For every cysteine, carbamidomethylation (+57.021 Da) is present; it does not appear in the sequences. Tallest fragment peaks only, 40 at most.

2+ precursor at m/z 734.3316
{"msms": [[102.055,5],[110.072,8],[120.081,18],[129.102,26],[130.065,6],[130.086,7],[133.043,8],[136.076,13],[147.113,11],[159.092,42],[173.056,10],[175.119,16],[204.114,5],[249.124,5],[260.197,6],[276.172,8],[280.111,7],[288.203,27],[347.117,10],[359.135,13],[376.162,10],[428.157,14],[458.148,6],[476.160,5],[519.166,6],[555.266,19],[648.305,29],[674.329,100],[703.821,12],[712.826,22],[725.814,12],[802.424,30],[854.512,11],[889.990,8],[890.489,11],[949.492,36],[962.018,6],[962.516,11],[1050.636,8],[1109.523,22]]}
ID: [Carbamyl]-EWCFKPCEIR
Assignment confidence: very strong, 99%
Mods: carbamylation on the N-terminus; Monoisotopic mass: 1466.6435 Da; Precursor error: +3.5 ppm; Residues whose order the peaks leave open: P6-E8
Explained peaks: 102.055 [imm. E], 120.081 [imm. F], 133.043 [imm. C(cam)], 159.092 [imm. W], 173.056 [b1], 175.119 [y1], 276.172 [int. FK], 288.203 [y2], 347.117 [int. WC], 359.135 [b2], 519.166 [b3], 555.266 [y8^2], 648.305 [y9^2], 674.329 [y5], 725.814 [precursor-17^2], 802.424 [y6], 949.492 [y7], 1109.523 [y8]

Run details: The origin of the sample is Homo sapiens. Conditions of this sample: material: cell line; strain: SNU119. Digestion protease: trypsin. The fragments were produced by HCD.